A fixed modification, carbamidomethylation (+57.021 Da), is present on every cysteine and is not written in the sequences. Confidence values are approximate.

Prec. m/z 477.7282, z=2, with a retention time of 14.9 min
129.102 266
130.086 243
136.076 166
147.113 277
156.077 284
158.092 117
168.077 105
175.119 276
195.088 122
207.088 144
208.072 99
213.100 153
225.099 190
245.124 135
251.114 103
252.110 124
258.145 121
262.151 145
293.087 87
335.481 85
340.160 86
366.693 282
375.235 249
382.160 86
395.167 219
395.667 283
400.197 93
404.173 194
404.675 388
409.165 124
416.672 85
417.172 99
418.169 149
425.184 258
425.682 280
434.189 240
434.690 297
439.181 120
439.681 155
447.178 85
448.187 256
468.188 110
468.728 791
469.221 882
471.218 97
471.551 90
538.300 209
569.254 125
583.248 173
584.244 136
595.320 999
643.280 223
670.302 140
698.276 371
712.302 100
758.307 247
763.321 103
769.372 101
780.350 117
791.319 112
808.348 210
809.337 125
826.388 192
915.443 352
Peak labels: 129.102 y1-H2O, 130.086 y1-NH3, 147.113 y1, 158.092 a2, 168.077 b2-H2O, 258.145 y2-H2O, 468.728 parent-H2O++, 469.221 parent-NH3++, 569.254 y5, 670.302 y6, 769.372 y7, 780.350 a8, 791.319 b8-NH3, 808.348 b8, 826.388 y8
Suggested sequence: QGVTEAAEK with a sodium ion in place of a proton (+21.982 Da); the site is not settled
Certainty: 90%
Runners-up: none found
Neutral mass: 953.442 Da

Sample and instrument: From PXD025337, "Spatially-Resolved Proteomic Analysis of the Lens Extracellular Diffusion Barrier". Derived from Bos taurus. Laser capture microdissection of three cortical regions; soluble and insoluble fractions prepared; reduction, alkylation, Lys-C/trypsin digestion; LC-MS/MS on Q Exactive Plus. Sample conditions: material: lens cortex (laser capture microdissected). Enzymatic digestion was performed using trypsin. The instrument in this experiment was Q Exactive Plus; ions were fragmented by HCD.